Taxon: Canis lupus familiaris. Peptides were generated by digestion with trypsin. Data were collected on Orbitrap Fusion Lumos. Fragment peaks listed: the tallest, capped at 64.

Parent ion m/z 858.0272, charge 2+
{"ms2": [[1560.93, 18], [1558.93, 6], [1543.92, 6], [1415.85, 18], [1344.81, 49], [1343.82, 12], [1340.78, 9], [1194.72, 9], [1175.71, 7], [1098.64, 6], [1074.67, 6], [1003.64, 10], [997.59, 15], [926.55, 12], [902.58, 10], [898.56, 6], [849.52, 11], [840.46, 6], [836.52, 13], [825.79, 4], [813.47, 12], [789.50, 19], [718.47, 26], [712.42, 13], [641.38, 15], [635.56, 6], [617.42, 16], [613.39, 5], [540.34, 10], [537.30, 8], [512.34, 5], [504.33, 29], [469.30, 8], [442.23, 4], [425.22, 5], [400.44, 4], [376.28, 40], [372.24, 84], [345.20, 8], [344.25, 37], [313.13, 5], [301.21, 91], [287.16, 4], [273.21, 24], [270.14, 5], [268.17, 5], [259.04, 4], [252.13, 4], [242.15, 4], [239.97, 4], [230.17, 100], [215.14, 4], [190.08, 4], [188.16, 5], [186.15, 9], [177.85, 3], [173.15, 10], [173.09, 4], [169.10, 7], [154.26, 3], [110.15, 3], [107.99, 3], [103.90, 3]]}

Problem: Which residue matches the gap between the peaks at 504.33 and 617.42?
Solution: The separation is 113.09, consistent with leucine or isoleucine (L/I) at residue mass 113.08.

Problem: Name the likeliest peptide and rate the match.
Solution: {"(tmt)-AAPATATLATLQK(tmt)": "very high"}

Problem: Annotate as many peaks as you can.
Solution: 376.28 y1 +K(tmt) | 504.33 y2 +Q | 617.42 y3 +L | 718.47 y4 +T | 789.50 y5 +A | 902.58 y6 +L | 1003.64 y7 +T | 1074.67 y8 +A | 1175.71 y9 +T | 1343.82 y11 +PA | 301.21 b1 +(tmt)-A | 372.24 b2 +A | 469.30 b3 +P | 540.34 b4 +A | 641.38 b5 +T | 712.42 b6 +A | 813.47 b7 +T | 926.55 b8 +L | 997.59 b9 +A | 1098.64 b10 +T | 273.21 a1 | 344.25 a2 | 512.34 a4 | 613.39 a5 | 898.56 a8 | 169.10 int(AP) | 173.09 int(AT) | 215.14 int(TL) | 242.15 int(LQ) | 252.13 int(PAT-H2O) | 270.14 int(PAT) | 442.23 int(PATAT) | 230.17 tag ion

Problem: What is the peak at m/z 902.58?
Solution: m/z: 902.58 | Ion: y6 | Description: the last 6 residues (LATLQK), charge 1+

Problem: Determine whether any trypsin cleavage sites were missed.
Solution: No missed sites.

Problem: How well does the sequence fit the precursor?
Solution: m/z calculated: 858.0270. Resulting error: +0.2 ppm.

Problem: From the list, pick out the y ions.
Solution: y1, y2, y3, y4, y5, y6, y7, y8, y9 and y11.